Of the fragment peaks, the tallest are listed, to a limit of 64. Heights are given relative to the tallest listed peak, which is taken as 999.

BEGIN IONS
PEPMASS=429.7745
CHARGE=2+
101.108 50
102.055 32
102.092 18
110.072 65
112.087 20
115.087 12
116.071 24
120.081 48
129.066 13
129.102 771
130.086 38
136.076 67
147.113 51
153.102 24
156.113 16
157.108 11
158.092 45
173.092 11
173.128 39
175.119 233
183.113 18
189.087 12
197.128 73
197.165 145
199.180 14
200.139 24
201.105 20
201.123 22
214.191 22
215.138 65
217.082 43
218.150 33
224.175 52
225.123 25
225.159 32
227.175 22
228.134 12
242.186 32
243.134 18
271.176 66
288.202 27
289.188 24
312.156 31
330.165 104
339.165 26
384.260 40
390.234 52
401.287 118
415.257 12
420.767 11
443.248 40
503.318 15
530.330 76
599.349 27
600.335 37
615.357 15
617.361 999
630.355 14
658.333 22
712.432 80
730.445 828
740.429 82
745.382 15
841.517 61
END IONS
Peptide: KLSELLR
Estimated confidence: 99%
Elemental formula: C38H71N11O11 | Explained intensity: 65% | Backbone bonds with an ion: 6 of 6 | Species: Homo sapiens | Order not fixed by the main ion series: none
Peak identities: 101.108 a1; 102.055 imm. E; 112.087 imm. R-NH3; 157.108 y1-H2O; 158.092 y1-NH3; 173.128 LS-CO internal; 175.119 y1; 183.113 LS-H2O internal; 189.087 SE-CO internal; 199.180 LL-CO internal; 201.123 LS internal; 214.191 a2; 215.138 EL-CO internal; 217.082 SE internal; 224.175 b2-H2O; 225.123 EL-H2O internal; 225.159 b2-NH3; 227.175 LL internal; 242.186 b2; 243.134 EL internal; 271.176 y2-NH3; 288.202 y2; 312.156 LSE-H2O internal; 330.165 LSE internal; 384.260 y3-NH3; 401.287 y3; 420.767 precursor-H2O^2; 443.248 LSEL internal; 530.330 y4; 599.349 y5-H2O; 600.335 y5-NH3; 617.361 y5; 712.432 y6-H2O; 730.445 y6

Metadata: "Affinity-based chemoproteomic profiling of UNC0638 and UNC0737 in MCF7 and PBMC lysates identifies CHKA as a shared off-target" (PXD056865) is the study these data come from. Species sampled: Homo sapiens. Sample details: strain: MCF7; material: whole cell lysate; extract: affinity pull-down on immobilised UNC0965 (biotinylated UNC0638). Proteins were cut into peptides with trypsin. Source instrument: Q Exactive. Peaks come from MaxQuant's processed lists, in which most multiply charged fragments are given as 1+.